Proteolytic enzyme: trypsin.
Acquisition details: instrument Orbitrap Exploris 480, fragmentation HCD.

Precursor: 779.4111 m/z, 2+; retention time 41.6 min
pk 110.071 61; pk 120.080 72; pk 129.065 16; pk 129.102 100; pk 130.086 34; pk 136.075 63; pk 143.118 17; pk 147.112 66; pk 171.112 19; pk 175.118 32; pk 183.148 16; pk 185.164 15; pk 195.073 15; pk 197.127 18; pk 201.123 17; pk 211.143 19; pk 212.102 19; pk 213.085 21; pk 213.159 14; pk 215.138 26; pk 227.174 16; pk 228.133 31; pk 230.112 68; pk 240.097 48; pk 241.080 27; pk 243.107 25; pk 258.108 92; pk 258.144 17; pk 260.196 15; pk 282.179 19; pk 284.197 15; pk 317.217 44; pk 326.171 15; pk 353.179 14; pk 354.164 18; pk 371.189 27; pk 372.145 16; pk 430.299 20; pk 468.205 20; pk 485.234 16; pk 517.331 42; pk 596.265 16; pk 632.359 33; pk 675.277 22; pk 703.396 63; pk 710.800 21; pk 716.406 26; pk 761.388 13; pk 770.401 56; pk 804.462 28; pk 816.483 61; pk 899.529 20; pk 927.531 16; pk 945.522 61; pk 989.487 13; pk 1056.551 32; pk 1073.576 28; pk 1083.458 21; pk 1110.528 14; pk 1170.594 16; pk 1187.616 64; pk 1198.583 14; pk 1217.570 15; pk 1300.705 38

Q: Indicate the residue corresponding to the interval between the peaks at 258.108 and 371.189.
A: The residue matching the gap of 113.081 is leucine or isoleucine (L/I), residue mass 113.084.

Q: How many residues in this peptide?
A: Peptide length = 14 residues.

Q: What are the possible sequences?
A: QEINQELADSLGLK
Confidence: 99%

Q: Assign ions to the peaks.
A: y1-H2O (129.102); y1-NH3 (130.086); int LG-CO (143.118); y1 (147.112); int LG (171.112); int SL (201.123); int IN (228.133); a2 (230.112); b2-H2O (240.097); b2-NH3 (241.080); int NQ (243.107); b2 (258.108); int SLG (258.144); y2 (260.196); int LGL (284.197); y3 (317.217); b3-H2O (353.179); b3-NH3 (354.164); b3 (371.189); y4 (430.299); b4-NH3 (468.205); b4 (485.234); y5 (517.331); b5-NH3 (596.265); y6 (632.359); y7 (703.396); prec-H2O++ (770.401); y8 (816.483); y9 (945.522); y10-NH3 (1056.551); y10 (1073.576); y11-NH3 (1170.594); y11 (1187.616); y12 (1300.705)

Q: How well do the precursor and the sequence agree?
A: Theory gives m/z 779.4096; the error is then +2.0 ppm.